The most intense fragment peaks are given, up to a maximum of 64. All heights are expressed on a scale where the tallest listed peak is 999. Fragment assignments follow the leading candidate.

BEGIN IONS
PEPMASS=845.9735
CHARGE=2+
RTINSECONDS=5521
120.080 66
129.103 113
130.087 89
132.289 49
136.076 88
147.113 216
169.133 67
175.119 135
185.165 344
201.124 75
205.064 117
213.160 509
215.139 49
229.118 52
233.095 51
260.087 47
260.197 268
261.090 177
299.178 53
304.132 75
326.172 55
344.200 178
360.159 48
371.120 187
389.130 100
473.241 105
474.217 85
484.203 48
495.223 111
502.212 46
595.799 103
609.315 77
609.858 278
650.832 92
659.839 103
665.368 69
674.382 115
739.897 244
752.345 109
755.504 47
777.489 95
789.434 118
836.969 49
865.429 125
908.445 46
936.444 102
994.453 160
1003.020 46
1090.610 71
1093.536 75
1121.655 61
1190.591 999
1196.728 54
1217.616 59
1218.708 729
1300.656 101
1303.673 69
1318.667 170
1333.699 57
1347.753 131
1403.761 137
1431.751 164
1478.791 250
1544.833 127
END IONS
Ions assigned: none
Sequence: unidentified
Neutral mass: 1689.932 Da

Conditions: The sample comes from Paracoccus denitrificans SD1. Sample details: material: cells. The peptides come from proteins digested with trypsin. How were the spectra acquired? On Orbitrap Exploris 480, using HCD.